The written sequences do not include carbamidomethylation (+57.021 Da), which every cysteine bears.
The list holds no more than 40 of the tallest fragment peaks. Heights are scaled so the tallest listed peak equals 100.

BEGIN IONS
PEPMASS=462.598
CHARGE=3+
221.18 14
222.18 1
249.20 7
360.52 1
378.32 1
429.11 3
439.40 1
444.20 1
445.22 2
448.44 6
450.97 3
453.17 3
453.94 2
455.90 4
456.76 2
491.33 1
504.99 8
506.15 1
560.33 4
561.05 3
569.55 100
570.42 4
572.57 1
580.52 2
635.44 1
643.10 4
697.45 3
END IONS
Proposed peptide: TFELPSLRPTPK - 0.90
Mods: none
Calculated mass: 1384.7715 Da
Share of listed intensity explained: 75%
Bond coverage: 4 of 11
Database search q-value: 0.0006
Protein match: Uncharacterized protein (A0A8W8K1U8)
Residues: 612-623
Protein's organism: Magallana gigas
Observed mass: 1384.772 Da
Order not shown by the fragments: P5-K12
Ion assignments: 221.18 a2; 249.20 b2; 448.44 y8^2+; 504.99 y9^2+; 569.55 y10^2+; 643.10 y11^2+

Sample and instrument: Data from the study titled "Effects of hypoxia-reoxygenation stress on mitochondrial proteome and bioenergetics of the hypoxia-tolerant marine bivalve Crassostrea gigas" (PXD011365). The sample was prepared from Magallana gigas. Recorded for this sample: material: gill mitochondria; extract: phosphoprotein-enriched mitochondrial proteins. Enzyme used for proteolysis: trypsin. Fragment m/z values are accurate only to about 0.5.